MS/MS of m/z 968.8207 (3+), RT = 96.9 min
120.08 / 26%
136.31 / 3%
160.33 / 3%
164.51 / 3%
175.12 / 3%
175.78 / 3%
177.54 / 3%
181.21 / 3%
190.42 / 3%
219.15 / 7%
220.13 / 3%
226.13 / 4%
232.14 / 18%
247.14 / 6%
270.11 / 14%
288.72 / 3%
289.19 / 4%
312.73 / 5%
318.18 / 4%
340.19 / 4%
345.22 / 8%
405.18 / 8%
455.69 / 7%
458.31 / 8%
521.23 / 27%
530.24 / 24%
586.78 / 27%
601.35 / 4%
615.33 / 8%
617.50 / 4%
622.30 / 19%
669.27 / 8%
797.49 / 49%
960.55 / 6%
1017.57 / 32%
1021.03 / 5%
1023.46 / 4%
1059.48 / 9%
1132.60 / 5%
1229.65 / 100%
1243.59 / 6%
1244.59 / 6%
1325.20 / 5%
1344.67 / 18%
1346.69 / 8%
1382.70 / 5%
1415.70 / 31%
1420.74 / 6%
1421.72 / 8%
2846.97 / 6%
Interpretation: EAGPM(+15.99)NAGTTIIAFVADPDGYPIELIGR (prob. 90%)
Intensity explained: 64%; Bond coverage: 13 of 27; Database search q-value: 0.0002; From protein: Lactoylglutathione lyase (THSYN_16780, A0A2K8UA33); Protein positions: 99-126; Protein's organism: Candidatus Thiodictyon; Precursor neutral mass: 2903.440 Da; Order taken from the database: E1-I11, I12-A13, F14-V15, P22-E24
Labelled peaks: 120.08 = imm. F, 175.12 = y1, 219.15 = FV-CO internal, 232.14 = y2, 247.14 = FV internal, 270.11 = PDG internal, 318.18 = AFV internal, 340.19 = PIE internal, 345.22 = y3, 458.31 = y4, 615.33 = y11^2, 669.27 = b7-H2O, 797.49 = y7, 960.55 = y8, 1017.57 = y9, 1059.48 = b11, 1132.60 = y10, 1229.65 = y11, 1243.59 = b13, 1244.59 = b13+i, 1344.67 = y12, 1415.70 = y13

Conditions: Sample organism: Candidatus Thiodictyon syntrophicum str. Cad16. Purple sulfur bacterium str. Cad16T cultures were incubated in dialysis bags in the Lake Cadagno chemocline for three months. Samples were taken during day (light) and night (dark) to compare the proteome by label-free quantitative proteomics. Sample conditions: strain: Cad16T; genome: GCA_002813775.1; material: cells from in situ dialysis bag culture; medium: autotrophic Pfennig's medium II; setting: Lake Cadagno chemocline, in situ. enzyme=trypsin. The instrument was Q Exactive, and the fragmentation method was HCD.